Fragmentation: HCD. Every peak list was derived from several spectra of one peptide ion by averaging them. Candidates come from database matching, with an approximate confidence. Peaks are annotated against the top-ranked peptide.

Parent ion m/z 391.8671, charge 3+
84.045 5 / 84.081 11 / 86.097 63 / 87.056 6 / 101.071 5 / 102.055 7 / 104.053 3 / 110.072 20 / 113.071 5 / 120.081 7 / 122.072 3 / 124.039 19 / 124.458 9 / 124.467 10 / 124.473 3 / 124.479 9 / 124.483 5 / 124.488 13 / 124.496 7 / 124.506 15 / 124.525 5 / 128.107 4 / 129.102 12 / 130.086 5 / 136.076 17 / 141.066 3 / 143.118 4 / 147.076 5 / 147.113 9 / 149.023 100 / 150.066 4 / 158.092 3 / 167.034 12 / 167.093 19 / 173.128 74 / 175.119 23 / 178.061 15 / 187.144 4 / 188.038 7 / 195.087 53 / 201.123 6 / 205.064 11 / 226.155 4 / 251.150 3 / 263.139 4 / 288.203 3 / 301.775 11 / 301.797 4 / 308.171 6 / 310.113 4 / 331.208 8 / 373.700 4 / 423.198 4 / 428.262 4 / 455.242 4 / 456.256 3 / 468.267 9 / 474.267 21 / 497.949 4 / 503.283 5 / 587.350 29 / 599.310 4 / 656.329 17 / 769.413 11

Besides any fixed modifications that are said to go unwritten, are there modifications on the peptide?
Yes, specifically oxidation on M4.

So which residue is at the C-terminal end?
It is arginine (R).

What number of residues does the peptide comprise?
It has 11 residues.

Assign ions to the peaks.
ion	m/z
y1+	175.119
y3+	331.208
y4+	468.267
y5+	599.310
y6+	656.329
y7+	769.413
b2+	201.123
y1-NH3+	158.092
a2+	173.128
imm(L/I)	86.097
imm(M)	104.053
imm(H)	110.072

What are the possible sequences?
SLGM(+15.99)LGMHGVR (prob. 99%)

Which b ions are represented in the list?
b2.

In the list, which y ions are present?
y1, y3, y4, y5, y6 and y7.